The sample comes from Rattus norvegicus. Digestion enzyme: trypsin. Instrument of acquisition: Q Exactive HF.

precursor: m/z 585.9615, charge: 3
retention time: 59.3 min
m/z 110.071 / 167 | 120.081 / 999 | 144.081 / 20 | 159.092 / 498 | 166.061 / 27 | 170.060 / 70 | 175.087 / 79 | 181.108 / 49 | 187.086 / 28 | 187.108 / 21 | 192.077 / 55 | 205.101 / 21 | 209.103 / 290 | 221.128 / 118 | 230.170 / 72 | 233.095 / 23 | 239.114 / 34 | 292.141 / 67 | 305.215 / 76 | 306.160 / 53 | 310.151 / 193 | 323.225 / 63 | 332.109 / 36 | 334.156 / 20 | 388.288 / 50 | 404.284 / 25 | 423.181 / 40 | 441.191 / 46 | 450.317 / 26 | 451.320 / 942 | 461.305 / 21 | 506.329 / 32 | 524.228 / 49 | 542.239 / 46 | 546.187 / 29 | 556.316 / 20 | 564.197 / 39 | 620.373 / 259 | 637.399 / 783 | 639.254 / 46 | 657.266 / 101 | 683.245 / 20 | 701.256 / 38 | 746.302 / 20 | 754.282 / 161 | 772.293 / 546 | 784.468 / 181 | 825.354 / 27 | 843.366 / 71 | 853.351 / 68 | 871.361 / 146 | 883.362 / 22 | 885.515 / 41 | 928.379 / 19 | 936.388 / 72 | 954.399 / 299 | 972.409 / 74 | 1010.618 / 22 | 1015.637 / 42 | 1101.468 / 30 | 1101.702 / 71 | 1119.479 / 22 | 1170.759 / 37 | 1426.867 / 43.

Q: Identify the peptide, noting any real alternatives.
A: AHTMTDDVTFWK[+304.2071]
Conf.: 0.99

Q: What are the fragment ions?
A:
m/z 110.071: immonium H
m/z 120.081: immonium F
m/z 159.092: immonium W
m/z 181.108: a2
m/z 205.101: int. TM-CO
m/z 209.103: b2
m/z 233.095: int. TM
m/z 239.114: int. HT
m/z 292.141: b3-H2O
m/z 305.215: intact tag
m/z 306.160: int. FW-CO
m/z 310.151: b3
m/z 332.109: int. TDD
m/z 334.156: int. FW
m/z 423.181: b4-H2O
m/z 441.191: b4
m/z 451.320: y1
m/z 524.228: b5-H2O
m/z 542.239: b5
m/z 620.373: y2-NH3
m/z 637.399: y2
m/z 639.254: b6-H2O
m/z 657.266: b6
m/z 754.282: b7-H2O
m/z 772.293: b7
m/z 784.468: y3
m/z 843.366: a8
m/z 853.351: b8-H2O
m/z 871.361: b8
m/z 885.515: y4
m/z 954.399: b9-H2O
m/z 972.409: b9
m/z 1101.468: b10-H2O
m/z 1119.479: b10

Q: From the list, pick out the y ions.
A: y1, y2, y3 and y4.

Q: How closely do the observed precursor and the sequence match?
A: m/z calculated: 585.9614. Resulting error: +0.2 ppm.

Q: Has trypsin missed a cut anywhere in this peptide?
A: Missed sites: 0.